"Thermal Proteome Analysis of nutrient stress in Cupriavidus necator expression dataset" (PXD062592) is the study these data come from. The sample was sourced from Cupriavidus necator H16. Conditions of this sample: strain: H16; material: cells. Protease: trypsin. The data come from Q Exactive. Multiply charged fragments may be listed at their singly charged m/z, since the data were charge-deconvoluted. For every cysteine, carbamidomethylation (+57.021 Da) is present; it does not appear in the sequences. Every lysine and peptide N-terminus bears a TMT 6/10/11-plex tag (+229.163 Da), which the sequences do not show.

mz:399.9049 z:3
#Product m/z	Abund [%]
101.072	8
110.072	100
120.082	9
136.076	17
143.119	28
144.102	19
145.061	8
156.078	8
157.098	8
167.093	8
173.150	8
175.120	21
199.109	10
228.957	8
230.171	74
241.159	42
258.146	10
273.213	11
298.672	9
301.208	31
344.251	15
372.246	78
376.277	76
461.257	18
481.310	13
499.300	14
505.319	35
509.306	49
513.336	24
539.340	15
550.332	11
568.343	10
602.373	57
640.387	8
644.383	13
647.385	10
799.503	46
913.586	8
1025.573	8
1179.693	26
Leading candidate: AAHSPEK
Reliability: 0.99
Monoisotopic mass: 1196.6919 Da
Cleavages seen: 6 of 6
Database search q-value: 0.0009
Precursor neutral mass: 1196.693 Da
Termini: one end was not made by the enzyme
Order not shown by the fragments: none
Explained peaks: 110.072 [Imm-H] | 230.171 [tag ion] | 273.213 [a1] | 298.672 [b4++] | 301.208 [b1] | 344.251 [a2] | 372.246 [b2] | 376.277 [y1] | 481.310 [a3] | 505.319 [y2] | 509.306 [b3] | 602.373 [y3]